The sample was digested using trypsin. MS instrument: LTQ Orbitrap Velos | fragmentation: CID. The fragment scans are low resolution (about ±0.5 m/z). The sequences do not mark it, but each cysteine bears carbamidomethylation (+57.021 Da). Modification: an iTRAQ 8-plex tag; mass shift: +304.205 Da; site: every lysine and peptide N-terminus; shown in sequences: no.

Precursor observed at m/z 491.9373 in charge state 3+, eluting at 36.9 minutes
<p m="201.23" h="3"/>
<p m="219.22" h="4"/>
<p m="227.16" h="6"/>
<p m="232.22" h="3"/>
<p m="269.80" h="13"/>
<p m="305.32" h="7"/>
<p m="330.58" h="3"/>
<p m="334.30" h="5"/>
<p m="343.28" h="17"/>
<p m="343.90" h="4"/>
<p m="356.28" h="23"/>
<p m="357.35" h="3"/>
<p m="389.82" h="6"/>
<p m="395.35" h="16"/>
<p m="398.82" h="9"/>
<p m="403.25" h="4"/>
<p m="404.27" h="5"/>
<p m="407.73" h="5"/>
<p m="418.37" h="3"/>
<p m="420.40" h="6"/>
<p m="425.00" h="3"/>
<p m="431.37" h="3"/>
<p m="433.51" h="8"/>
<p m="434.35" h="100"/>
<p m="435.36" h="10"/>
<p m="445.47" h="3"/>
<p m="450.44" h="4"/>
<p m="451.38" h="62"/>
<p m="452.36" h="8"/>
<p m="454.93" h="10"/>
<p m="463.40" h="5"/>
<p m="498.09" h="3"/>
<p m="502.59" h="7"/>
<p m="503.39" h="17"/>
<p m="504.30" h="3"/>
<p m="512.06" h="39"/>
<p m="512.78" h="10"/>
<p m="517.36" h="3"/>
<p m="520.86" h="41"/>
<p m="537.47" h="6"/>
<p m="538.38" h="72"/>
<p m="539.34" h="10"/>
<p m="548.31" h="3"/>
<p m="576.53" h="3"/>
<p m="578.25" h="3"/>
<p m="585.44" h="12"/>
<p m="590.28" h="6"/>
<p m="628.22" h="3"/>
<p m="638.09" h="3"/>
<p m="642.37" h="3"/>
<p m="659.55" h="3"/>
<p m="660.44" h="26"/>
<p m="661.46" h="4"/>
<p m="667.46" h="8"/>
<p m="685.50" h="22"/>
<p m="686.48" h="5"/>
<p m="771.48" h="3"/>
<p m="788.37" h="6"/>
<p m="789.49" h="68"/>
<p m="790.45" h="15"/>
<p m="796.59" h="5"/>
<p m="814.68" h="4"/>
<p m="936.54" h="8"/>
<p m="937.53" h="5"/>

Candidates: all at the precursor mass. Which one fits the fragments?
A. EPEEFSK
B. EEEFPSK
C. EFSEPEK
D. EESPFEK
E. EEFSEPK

Answer: A
Matched b and y ions per candidate: 12 for A, 6 for B, 4 for C, 3 for D and 4 for E.

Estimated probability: 98%
Assignments: y1 451.38, y2 538.38, y2^2+ 269.80, y3 685.50, y3^2+ 343.28, y4 814.68, y6^2+ 520.86, b1 434.35, b3 660.44, b4 789.49, b4^2+ 395.35, b5 936.54, y3-18 667.46, y4-18^2+ 398.82, b3-18 642.37, b4-18 771.48, a2 or b6-18^2+ 503.39, b6^2+ or y6-18^2+ 512.06, b1 iso1 435.36, y1 iso1 452.36, y2 iso1 539.34, b3 iso1 661.46, y3 iso1 686.48, b4 iso1 790.45, b5 iso1 937.53